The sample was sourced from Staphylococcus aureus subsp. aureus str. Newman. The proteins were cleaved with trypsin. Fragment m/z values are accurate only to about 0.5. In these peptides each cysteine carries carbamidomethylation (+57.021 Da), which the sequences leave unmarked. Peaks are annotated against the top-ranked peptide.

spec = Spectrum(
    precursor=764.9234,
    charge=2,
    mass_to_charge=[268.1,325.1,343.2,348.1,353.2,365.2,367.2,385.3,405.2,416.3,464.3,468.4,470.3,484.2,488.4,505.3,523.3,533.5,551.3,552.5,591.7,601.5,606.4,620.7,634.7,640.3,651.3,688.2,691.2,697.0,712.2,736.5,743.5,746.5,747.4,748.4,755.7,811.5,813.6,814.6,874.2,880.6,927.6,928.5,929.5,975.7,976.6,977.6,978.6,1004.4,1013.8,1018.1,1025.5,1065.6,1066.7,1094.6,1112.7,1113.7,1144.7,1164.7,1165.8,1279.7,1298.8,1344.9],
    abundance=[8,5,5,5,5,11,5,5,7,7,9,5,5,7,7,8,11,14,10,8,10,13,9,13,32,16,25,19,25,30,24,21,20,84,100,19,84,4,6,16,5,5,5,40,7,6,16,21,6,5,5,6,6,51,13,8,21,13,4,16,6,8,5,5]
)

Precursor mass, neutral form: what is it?
It comes to 1527.832 Da, via (m/z − 1.00728) × 2.

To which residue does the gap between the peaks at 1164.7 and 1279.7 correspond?
The separation is 115.0, consistent with aspartate (D) at residue mass 115.0.

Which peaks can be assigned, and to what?
y3 +VTR[+10.0083]: 385.3
y6 +CVV: 743.5
y7 +A: 814.6
y8 +N: 928.5
y9 +H: 1065.6
y9²⁺: 533.5
y10 +V: 1164.7
y11 +D: 1279.7
y11²⁺: 640.3
y12²⁺ +L: 697.0
b3 +K[+8.0142]LD: 365.2
b4 +V: 464.3
b5 +H: 601.5
b9²⁺: 523.3
b10 +V: 1144.7
b12 +VT: 1344.9
y12-H2O²⁺: 688.2
prec-H2O²⁺: 755.7
y9 iso1: 1066.7
y10 iso1: 1165.8

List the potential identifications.
K[+8.0142]LDVHNACVVVTR[+10.0083] - 0.99